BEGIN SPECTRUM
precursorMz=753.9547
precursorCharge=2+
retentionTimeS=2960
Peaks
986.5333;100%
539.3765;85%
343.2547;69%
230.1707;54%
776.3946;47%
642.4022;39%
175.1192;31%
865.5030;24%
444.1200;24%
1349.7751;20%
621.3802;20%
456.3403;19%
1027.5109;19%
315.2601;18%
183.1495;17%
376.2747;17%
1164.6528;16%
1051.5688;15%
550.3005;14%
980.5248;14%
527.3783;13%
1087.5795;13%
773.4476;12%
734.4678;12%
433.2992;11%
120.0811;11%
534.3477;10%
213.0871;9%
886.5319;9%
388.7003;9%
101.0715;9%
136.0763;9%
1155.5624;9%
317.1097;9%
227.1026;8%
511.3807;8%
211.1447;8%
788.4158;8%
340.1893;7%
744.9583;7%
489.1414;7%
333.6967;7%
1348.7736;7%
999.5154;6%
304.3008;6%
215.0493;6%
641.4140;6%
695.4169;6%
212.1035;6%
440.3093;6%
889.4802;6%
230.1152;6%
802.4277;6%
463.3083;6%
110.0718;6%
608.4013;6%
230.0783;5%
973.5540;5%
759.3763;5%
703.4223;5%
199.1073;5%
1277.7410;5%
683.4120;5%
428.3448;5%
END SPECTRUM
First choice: [TMT6plex]-LLADMLSTGK[TMT6plex]
P(correct): 0.99
Alternatives: none in contention
Modified residues: a TMT 6/10/11-plex tag on the N-terminus and a TMT 6/10/11-plex tag on K10
Chemical formula: C61[13C]8H121N13[15N]2O19S
Mass error: +3.7 ppm
Intensity explained: 39%
Precursor neutral mass: 1505.895 Da
Marked peaks: 376.2747 [y1]; 433.2992 [y2]; 534.3477 [y3]; 621.3802 [y4]; 734.4678 [y5]; 865.5030 [y6]; 980.5248 [y7]; 1051.5688 [y8]; 1164.6528 [y9]; 343.2547 [b1]; 456.3403 [b2]; 527.3783 [b3]; 642.4022 [b4]; 773.4476 [b5]; 886.5319 [b6]; 973.5540 [b7]; 315.2601 [a1]; 428.3448 [a2]; 744.9583 [prec-H2O^2]; 230.1707 [cleaved tag]

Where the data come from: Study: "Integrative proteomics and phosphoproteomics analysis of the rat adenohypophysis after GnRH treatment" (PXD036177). The sample derives from Rattus norvegicus. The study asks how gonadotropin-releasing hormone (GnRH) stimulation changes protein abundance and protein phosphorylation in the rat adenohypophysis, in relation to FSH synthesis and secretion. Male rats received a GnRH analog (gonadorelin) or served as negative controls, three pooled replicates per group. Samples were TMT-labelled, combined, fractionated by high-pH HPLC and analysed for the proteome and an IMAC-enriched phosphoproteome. The sample: material: adenohypophysis; multiplexed conditions: negative control and GnRH (gonadorelin) treated. The protein sample was treated with trypsin for digestion. Spectra were recorded on Q Exactive HF using HCD fragmentation.